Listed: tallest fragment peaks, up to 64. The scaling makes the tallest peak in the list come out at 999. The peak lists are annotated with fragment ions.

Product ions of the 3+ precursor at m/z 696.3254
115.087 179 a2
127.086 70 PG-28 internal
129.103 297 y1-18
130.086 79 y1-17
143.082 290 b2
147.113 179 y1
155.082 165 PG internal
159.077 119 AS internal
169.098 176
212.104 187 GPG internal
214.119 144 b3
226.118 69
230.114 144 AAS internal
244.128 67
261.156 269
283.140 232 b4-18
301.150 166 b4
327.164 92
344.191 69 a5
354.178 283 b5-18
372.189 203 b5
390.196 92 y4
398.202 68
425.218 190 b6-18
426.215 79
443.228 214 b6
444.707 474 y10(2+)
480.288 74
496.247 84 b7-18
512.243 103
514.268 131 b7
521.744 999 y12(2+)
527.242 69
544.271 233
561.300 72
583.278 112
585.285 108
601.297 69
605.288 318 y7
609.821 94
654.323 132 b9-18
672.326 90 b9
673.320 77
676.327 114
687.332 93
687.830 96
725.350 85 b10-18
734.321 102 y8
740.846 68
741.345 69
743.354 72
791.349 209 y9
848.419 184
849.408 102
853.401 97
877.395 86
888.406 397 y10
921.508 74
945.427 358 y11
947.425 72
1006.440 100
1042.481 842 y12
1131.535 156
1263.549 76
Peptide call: AAASAAAASAASGSPGPGEGSAGGEK
ID confidence: 0.98
Modifications: none | Formula: C83H135N27O36 | Theoretical neutral mass: 2085.9563 Da | Error: -0.9 ppm | Matched intensity: 70% | Bonds covered: 15 of 25 | Protein: Transcription intermediary factor 1-beta (TRIM28, Q13263) | Neutral mass: 2085.954 Da

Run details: The biological source of the sample is Homo sapiens. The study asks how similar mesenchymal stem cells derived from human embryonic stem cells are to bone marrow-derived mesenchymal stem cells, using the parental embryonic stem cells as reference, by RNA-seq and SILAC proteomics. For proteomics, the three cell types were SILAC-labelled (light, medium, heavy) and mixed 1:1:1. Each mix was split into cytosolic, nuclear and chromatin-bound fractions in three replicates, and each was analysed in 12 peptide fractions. Sample details: material: cultured cells; method: SILAC triplex (light, medium, heavy), Q Exactive HCD DDA; mixed cell types: embryonic stem cells, embryonic stem cell-derived MSC, bone marrow-derived MSC; extract: nuclear protein fraction; fraction: 2. The data were collected using HCD fragmentation.